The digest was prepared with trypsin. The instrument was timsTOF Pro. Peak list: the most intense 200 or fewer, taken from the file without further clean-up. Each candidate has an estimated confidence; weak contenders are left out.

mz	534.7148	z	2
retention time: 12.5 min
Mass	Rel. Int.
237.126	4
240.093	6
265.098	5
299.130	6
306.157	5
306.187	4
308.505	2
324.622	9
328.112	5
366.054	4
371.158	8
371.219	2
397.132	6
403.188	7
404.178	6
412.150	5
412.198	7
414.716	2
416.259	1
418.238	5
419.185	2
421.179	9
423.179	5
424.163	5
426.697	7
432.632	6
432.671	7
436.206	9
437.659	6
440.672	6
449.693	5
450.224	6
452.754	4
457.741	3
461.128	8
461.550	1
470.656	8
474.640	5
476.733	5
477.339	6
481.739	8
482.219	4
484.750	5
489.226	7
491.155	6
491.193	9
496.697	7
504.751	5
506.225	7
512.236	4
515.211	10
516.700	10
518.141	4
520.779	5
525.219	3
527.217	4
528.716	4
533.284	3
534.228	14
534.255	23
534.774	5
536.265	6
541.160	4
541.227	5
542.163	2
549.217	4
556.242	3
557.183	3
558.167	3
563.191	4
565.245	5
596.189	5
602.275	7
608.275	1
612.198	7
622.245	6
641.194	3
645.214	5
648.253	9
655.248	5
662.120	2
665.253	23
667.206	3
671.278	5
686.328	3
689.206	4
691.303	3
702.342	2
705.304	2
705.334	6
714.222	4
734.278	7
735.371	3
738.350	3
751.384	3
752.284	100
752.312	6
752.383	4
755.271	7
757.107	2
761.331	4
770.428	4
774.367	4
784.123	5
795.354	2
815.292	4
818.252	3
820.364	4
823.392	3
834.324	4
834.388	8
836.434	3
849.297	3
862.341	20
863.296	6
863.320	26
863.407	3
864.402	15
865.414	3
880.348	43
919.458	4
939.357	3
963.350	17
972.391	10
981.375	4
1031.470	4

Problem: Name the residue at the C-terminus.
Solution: Arginine, R.

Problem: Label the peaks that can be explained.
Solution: [(299.130, "b3-H2O"), (306.157, "y2"), (324.622, "y5-NH3++"), (404.178, "b4"), (421.179, "y3"), (440.672, "y7++"), (491.193, "y8++"), (515.211, "b5-H2O"), (648.253, "b6"), (665.253, "y5"), (734.278, "y6-H2O"), (752.284, "y6"), (862.341, "y7-H2O"), (863.320, "y7-NH3"), (880.348, "y7"), (981.375, "y8")]

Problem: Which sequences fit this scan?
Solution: {"STQSEDDMR": "99%"}

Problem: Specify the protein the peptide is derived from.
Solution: Phosphomannomutase/phosphoglucomutase (CCNA_02347, A0A0H3CAF5), residues 468 to 476.

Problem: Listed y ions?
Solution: y2, y3, y5, y6, y7 and y8.